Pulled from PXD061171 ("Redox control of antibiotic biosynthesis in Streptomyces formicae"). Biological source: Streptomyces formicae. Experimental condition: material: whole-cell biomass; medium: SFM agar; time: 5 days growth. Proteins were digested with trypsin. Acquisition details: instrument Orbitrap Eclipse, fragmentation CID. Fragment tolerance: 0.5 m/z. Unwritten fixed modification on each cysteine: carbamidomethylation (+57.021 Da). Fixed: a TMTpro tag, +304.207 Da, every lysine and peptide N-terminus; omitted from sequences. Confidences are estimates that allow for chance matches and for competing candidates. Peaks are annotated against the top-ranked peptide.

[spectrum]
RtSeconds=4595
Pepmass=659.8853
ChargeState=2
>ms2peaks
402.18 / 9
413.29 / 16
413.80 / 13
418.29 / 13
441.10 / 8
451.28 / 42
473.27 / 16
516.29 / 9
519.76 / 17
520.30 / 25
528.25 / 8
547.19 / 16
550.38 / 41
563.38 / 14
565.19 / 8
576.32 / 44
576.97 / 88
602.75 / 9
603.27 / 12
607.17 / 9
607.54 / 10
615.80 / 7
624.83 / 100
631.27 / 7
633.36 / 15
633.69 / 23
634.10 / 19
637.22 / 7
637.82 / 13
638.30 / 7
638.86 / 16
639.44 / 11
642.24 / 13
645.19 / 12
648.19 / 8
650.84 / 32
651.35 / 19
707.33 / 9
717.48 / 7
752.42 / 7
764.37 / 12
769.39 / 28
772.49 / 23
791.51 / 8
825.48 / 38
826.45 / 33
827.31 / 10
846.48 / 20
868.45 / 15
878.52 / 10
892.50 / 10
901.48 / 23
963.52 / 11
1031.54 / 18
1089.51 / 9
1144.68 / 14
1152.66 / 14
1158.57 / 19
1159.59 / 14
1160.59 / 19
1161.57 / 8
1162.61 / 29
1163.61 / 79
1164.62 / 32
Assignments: 418.29 b1; 451.28 y8^2; 473.27 y4; 547.19 b2; 576.32 a3; 650.84 precursor-H2O^2; 717.48 b4; 772.49 y7; 846.48 b5; 901.48 y8; 1031.54 b7; 1144.68 b8
Best match: IEGLENALR [0.98]
Mods: only the fixed ones
Elemental formula: C51[13C]7H100N14[15N]2O18
Calculated mass: 1317.7577 Da
Precursor mass error: -1.3 ppm
Share of listed intensity explained: 21%
Bond coverage: 6 of 8
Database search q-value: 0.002
Precursor neutral mass: 1317.756 Da
Residues the ladder does not order: G3-L4, N6-A7